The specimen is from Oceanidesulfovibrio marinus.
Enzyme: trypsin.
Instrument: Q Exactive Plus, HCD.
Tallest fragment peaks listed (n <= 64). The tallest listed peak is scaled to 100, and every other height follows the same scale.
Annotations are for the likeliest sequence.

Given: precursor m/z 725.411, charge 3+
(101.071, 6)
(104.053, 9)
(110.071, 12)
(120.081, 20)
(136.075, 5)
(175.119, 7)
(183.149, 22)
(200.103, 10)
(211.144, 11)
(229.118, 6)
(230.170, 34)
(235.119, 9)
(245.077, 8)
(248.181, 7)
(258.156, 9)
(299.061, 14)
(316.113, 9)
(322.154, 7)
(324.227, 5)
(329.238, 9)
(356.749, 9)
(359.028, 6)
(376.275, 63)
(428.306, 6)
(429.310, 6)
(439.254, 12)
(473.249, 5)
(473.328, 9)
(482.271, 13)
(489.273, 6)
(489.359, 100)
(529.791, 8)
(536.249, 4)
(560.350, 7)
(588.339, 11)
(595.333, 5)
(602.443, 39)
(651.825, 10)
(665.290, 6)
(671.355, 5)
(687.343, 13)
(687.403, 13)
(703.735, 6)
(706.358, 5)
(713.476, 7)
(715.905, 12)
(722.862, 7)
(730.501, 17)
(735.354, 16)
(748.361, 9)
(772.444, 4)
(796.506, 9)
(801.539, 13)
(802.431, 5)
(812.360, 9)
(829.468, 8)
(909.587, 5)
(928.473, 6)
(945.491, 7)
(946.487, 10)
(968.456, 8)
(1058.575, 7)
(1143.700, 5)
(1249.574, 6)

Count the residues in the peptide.
15 residues long.

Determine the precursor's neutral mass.
2173.211 Da, found by subtracting 1.00728 from the m/z and multiplying the difference by 3.

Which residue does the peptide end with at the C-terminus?
K, that is, lysine.

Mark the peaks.
  376.275 y(1) +K(+229.16)
  489.359 y(2) +I
  602.443 y(3) +I
  730.501 y(4) +Q
  801.539 y(5) +A
  735.354 b(4)
  945.491 b(6) +PI
  473.249 b(6) 2+
  1058.575 b(7) +L
  529.791 b(7) 2+
  651.825 b(9) 2+ +DE
  687.343 b(10) 2+ +A
  722.862 b(11) 2+ +A
  713.476 y(4)-NH3
  671.355 b(4)-CH4SO
  183.149 internal PI-CO
  200.103 internal AQ
  211.144 internal PI
  229.118 internal LD
  245.077 internal DE
  316.113 internal DEA
  324.227 internal PIL
  439.254 internal PILD
  101.071 imm. Q
  104.053 imm. M
  230.170 tag ion

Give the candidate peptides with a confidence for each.
DDM(+15.99)K(+229.16)PILDEAAQIIK(+229.16)
Conf.: high

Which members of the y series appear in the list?
y1, y2, y3, y4 and y5.

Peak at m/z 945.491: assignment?
m/z 945.491 is b(6): the first 6 residues (DDMKPI), charge 1+.